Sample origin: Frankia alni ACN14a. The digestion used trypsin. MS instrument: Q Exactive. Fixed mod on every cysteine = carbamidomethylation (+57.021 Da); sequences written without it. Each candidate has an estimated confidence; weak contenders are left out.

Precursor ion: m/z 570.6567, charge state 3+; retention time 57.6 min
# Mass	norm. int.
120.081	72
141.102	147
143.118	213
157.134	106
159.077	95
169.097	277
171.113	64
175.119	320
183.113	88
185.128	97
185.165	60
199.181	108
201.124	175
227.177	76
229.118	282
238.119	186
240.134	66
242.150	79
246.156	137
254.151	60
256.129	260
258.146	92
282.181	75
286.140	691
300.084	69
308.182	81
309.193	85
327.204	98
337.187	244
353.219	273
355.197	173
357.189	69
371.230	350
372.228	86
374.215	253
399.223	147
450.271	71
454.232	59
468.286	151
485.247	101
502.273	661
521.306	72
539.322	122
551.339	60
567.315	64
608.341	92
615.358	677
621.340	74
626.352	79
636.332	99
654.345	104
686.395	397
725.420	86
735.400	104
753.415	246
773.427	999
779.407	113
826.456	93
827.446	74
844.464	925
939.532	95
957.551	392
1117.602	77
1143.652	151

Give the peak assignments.
175.119 -> y1 +R; 246.156 -> y2 +A; 374.215 -> y3 +Q; 502.273 -> y4 +Q; 615.358 -> y5 +L; 308.182 -> y5^2+; 686.395 -> y6 +A; 773.427 -> y7 +S; 844.464 -> y8 +A; 957.551 -> y9 +L; 1143.652 -> y11 +SV; 229.118 -> b2 +LD; 286.140 -> b3 +G; 399.223 -> b4 +I; 567.315 -> b6 +PA; 654.345 -> b7 +S; 753.415 -> b8 +V; 357.189 -> y3-NH3; 485.247 -> y4-NH3; 826.456 -> y8-H2O; 827.446 -> y8-NH3; 939.532 -> y9-H2O; 636.332 -> b7-H2O; 735.400 -> b8-H2O; 201.124 -> a2; 258.146 -> a3; 371.230 -> a4; 539.322 -> a6; 626.352 -> a7; 725.420 -> a8; 141.102 -> internal PA-CO; 143.118 -> internal GI-CO; 157.134 -> internal LA-CO; 159.077 -> internal AS; 169.097 -> internal PA; 171.113 -> internal GI; 185.128 -> internal LA; 238.119 -> internal PAS-H2O; 242.150 -> internal LQ; 256.129 -> internal PAS; 282.181 -> internal IPA; 355.197 -> internal PASV

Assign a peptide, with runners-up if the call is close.
  LDGIPASVLASALQQAR (99%)

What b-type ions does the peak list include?
b2, b3, b4, b6, b7 and b8.